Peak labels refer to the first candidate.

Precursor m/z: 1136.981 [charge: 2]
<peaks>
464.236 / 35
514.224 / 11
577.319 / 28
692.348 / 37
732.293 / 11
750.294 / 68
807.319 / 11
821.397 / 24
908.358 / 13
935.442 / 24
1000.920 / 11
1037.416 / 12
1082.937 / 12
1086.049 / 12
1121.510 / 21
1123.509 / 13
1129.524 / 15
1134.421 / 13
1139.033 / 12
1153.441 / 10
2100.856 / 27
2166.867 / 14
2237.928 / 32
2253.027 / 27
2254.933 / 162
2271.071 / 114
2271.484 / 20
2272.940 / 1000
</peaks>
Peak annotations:
mz,ion
464.236,y4
577.319,y5
692.348,y6
821.397,y7
935.442,y8
1121.510,y9
2100.856,y17
750.294,b6
807.319,b7
908.358,b8
1037.416,b9
514.224,b5-18
732.293,b6-18
1134.421,b10-18
2272.940,p
Candidates: {"TATEEW(+31.99)GTEDWNEDLSETK": "90%"}
Molecular formula: C95H137N23O42 | Bonds covered: 11 of 18 | Neutral mass: 2271.947 Da

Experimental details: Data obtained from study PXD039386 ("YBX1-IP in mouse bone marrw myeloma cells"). This sample is of Mus musculus origin. Conditions of this sample: material: bone marrow myeloma cells; treatment: immunoprecipitation with anti-YBX1 antibody; extract: YBX1 immunoprecipitate, in-gel trypsin digest. Digestion enzyme: trypsin. The spectra come from Q Exactive HF, and fragmentation was by CID.